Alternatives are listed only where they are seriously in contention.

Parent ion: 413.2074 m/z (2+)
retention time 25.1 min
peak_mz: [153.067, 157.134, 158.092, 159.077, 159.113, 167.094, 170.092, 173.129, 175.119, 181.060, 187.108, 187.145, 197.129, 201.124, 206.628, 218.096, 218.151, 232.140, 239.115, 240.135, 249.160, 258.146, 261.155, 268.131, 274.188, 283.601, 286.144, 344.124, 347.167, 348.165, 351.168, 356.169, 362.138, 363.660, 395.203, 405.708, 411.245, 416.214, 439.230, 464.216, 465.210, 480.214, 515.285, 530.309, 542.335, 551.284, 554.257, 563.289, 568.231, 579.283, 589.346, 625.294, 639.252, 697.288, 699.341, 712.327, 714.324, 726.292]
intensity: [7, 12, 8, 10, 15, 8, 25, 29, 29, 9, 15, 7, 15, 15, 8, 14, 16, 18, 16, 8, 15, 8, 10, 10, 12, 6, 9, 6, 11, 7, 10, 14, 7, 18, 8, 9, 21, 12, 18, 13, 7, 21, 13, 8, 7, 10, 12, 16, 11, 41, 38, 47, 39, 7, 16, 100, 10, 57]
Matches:
1) ISADTYR (confidence 99%)
Modifications: none
Explained intensity: 27%
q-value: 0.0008
Residues the ladder does not order: T5-Y6
What each peak is: {"158.092": "y1-NH3", "173.129": "a2", "175.119": "y1", "201.124": "b2", "439.230": "y3", "554.257": "y4", "625.294": "y5", "712.327": "y6"}

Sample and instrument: Source species: Aquifex aeolicus. Recorded for this sample: strain: VF5; material: cells; medium: SME mineral medium with thiosulfate under H2/CO2; time: late exponential phase; extract: total protein extract (5% SDS), S-Trap digestion. Cleaved with trypsin. Which instrument and fragmentation? Q Exactive and HCD.